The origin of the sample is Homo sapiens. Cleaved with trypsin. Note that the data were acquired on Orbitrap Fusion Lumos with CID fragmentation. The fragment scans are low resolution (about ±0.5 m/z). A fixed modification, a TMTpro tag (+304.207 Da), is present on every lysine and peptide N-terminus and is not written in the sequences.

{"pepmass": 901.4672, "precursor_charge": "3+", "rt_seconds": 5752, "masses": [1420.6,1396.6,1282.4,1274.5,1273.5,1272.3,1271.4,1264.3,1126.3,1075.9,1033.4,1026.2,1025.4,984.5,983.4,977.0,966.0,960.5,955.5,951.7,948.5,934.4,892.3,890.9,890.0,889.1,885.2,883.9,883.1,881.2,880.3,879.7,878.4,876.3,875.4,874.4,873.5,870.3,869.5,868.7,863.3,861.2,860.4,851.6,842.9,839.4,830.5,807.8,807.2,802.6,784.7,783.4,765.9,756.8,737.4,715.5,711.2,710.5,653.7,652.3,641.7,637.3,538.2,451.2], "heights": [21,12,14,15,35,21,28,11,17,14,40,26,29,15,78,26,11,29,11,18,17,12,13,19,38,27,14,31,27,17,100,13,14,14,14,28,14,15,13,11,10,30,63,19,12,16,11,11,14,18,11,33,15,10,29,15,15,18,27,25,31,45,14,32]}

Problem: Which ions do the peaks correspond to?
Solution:
y1 451.2
y2 538.2
y8^2 637.3
b9^2 641.7
y3 652.3
b10^2 715.5
b11-18^2 756.8
b11^2 765.9
y4 or b4 783.4
b12-18^2 830.5
b12^2 839.4
y12^2 860.4
b5 870.3
y5-17 880.3
y5-17 iso1 881.2
a6 955.5
y14^2 or b14^2 960.5
b6 983.4
b6 iso1 984.5
y6 1025.4
b15^2 1026.2
y8 1273.5
y8 iso1 1274.5
y9 1420.6

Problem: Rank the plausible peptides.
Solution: NLNHSLPSDFTFQNMNSK (high)

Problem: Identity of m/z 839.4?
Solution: m/z 839.4 represents b12^2, namely the first 12 residues (NLNHSLPSDFTF), charge 2+.

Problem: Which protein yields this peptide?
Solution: Serine/threonine-protein kinase 38 (STK38, Q15208), residues 248 to 265.

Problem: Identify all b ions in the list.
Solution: b5, b6, b9, b10, b11, b12 and b15.

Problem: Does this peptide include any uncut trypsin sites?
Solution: None.